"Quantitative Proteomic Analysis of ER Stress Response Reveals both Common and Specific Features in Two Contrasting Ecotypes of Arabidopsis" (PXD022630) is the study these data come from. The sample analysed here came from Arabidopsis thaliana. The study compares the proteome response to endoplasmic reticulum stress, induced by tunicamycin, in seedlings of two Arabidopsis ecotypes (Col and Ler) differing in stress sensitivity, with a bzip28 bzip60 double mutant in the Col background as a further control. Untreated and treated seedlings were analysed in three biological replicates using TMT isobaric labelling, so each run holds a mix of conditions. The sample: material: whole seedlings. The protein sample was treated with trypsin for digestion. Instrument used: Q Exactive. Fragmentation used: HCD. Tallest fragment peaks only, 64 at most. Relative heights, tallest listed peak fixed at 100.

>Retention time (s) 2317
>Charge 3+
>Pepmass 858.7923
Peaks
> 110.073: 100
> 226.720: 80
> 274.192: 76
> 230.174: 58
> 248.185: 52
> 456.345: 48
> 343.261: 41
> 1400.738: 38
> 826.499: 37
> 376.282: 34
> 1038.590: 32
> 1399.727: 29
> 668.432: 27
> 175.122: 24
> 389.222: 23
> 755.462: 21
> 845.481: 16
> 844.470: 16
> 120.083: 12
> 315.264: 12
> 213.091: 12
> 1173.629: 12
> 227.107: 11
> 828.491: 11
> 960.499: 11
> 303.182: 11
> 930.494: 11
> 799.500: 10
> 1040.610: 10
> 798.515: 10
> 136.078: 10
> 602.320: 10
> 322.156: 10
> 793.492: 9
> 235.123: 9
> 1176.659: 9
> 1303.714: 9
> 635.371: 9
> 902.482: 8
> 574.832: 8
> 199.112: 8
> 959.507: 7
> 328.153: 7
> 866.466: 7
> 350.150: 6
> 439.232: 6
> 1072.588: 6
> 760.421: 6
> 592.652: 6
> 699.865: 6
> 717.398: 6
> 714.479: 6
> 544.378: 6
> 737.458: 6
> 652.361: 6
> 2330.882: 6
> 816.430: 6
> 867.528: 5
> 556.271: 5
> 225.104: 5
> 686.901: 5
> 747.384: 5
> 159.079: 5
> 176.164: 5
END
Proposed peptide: (tmt)-LLPDSAPDHPETLDQVLDDVR (almost certain)
PTMs: a TMT 6/10/11-plex tag on the N-terminus
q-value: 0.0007
Observed mass: 2573.355 Da
Order not shown by the fragments: P3-D4, P7-D8, P10-E11, Q15-D18
Peak identities: 110.07 Imm-H | 274.19 y2 | 230.17 cleaved tag | 456.35 b2 | 343.26 b1 | 1400.74 y12 M+1 | 826.50 b6 | 1038.59 b8 | 1399.73 y12 | 668.43 b4 | 175.12 y1 | 389.22 y3 | 755.46 b5 | 845.48 y7 M+1 | 844.47 y7 | 315.26 a1 | 213.09 int. PD | 1173.63 y10 | 227.11 int. PE | 798.52 a6 | 235.12 int. HP | 199.11 int. PE-CO | 959.51 y8 | 328.15 int. PET | 350.15 int. PDH | 1072.59 y9 | 737.46 b5-H2O | 556.27 int. PETLD | 159.08 int. SA